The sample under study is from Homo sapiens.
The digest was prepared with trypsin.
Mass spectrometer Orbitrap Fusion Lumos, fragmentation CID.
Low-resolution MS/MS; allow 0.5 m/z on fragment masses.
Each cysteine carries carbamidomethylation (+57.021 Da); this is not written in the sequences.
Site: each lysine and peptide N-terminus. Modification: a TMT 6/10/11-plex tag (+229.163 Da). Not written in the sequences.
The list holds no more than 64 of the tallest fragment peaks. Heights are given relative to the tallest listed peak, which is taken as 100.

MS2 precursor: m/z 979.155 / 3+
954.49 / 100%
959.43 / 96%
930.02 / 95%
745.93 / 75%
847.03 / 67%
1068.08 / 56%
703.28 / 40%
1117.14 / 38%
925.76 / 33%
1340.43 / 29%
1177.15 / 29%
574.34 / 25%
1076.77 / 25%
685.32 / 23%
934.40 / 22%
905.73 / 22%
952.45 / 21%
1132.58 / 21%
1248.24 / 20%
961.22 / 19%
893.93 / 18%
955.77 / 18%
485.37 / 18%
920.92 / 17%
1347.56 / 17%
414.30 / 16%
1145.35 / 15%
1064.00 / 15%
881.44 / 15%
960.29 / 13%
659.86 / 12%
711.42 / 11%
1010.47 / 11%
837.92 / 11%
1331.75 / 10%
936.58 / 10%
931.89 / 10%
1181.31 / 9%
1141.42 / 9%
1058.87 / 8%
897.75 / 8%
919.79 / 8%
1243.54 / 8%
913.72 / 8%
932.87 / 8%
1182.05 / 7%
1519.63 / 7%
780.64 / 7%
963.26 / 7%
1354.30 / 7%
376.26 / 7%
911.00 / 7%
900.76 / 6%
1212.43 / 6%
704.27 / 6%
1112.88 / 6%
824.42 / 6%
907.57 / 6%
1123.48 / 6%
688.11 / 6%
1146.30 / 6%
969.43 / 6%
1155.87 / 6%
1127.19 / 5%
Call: IAAPELHKGDSDS[Phospho]EEDEPTK
Assignment confidence: confident
Competing matches: -
Modified residues: phosphorylation on S13
Chemical formula: C114[13C]12H203N27[15N]3O47P
Calculated monoisotopic mass: 2934.4468 Da
Bonds covered: 10 of 19
Protein match: Proline-rich protein PRCC (PRCC, Q92733)
Measured neutral mass: 2934.443 Da
Peak identities: 745.93 [b10++], 847.03 [b12++], 1068.08 [b16-H3PO4++], 703.28 [y4], 1117.14 [b16++], 1340.43 [y9-H2O], 1177.15 [y17-H3PO4++], 574.34 [y3], 685.32 [y4-H2O], 1132.58 [b17-H3PO4++], 1248.24 [y19-H3PO4++], 485.37 [b3], 1347.56 [y10-H3PO4], 414.30 [b2], 1145.35 [y8-H3PO4], 1064.00 [y15-H3PO4++], 881.44 [b13-H3PO4++], 659.86 [b8++], 711.42 [b5], 1010.47 [b15-H3PO4++], 837.92 [b12-H2O++], 1181.31 [b18-H3PO4++ or b17++], 1243.54 [y8], 1519.63 [y12-H3PO4], 376.26 [y1], 1212.43 [y18-H3PO4++], 704.27 [y4 isotope], 1112.88 [y15++], 824.42 [b6], 1146.30 [y8-H3PO4 isotope]